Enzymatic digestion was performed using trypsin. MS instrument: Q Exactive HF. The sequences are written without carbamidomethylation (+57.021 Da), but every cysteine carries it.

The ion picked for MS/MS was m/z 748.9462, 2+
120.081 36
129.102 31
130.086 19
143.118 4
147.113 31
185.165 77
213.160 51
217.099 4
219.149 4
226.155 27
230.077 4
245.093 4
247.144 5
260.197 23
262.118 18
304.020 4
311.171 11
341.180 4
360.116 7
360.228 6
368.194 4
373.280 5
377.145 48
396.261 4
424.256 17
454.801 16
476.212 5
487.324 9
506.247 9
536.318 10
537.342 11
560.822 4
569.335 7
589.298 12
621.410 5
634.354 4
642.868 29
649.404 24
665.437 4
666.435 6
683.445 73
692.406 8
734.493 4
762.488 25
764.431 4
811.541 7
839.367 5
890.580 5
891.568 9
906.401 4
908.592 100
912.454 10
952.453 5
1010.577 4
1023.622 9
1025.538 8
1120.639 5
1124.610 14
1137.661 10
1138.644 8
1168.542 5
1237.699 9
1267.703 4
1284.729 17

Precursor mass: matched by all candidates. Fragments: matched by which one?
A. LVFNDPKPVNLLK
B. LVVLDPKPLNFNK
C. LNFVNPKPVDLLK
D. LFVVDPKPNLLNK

Chosen: A (LVFNDPKPVNLLK). Series b and y, matched ions: 19 for A, 5 for B, 7 for C and 7 for D.

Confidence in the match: 0.99
Fragment annotation: 120.081 F immonium | 129.102 y1-H2O | 130.086 y1-NH3 | 147.113 y1 | 185.165 a2 | 213.160 b2 | 219.149 internal VF-CO | 226.155 internal PK | 230.077 internal ND | 247.144 internal VF | 260.197 y2 | 262.118 internal FN | 311.171 internal PVN | 341.180 internal DPK | 360.228 b3 | 373.280 y3 | 377.145 internal FND | 424.256 internal PVNL | 454.801 y8(2+) | 476.212 internal VFND | 487.324 y4 | 536.318 internal PKPVN | 537.342 internal PVNLL | 560.822 y10-NH3(2+) | 569.335 y10(2+) | 589.298 b5 | 634.354 y11-NH3(2+) | 642.868 y11(2+) | 649.404 internal PKPVNL | 683.445 y6 | 692.406 y12(2+) | 811.541 y7 | 891.568 y8-NH3 | 908.592 y8 | 1023.622 y9 | 1120.639 y10-NH3 | 1124.610 b10 | 1137.661 y10 | 1237.699 b11 | 1267.703 y11-NH3 | 1284.729 y11